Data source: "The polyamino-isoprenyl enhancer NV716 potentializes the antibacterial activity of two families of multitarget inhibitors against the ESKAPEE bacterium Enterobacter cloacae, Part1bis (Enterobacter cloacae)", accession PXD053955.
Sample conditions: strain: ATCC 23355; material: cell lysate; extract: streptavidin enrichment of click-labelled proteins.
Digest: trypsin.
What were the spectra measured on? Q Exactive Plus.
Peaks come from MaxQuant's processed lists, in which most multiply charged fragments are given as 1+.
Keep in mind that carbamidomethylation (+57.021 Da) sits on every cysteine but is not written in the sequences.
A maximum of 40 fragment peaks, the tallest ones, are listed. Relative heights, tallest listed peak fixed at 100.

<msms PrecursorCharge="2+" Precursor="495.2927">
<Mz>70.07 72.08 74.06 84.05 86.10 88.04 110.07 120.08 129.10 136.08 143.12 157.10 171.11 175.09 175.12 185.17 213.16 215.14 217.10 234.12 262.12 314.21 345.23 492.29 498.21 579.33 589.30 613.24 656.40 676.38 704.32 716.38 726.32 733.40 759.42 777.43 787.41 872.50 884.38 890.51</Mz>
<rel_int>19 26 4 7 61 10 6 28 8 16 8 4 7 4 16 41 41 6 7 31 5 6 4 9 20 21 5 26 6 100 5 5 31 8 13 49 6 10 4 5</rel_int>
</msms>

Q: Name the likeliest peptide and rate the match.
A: VLTPSFVAR (0.99)

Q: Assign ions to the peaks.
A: y1 (175.12), y3 (345.23), y4 (492.29), y5 (579.33), y6 (676.38), y7 (777.43), y8 (890.51), b2 (213.16), b3 (314.21), y7-H2O (759.42), y8-H2O (872.50), a2 (185.17), VA-CO internal (143.12), VA internal (171.11), LT internal (215.14), Imm-P (70.07), Imm-V (72.08), Imm-T (74.06), Imm-L/I (86.10), Imm-F (120.08)

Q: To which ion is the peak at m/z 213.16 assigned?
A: At m/z 213.16 the ion is b2, which denotes the first 2 residues (VL), charge 1+.

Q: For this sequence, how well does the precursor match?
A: The m/z calculates to 495.2926, so the error is +0.3 ppm.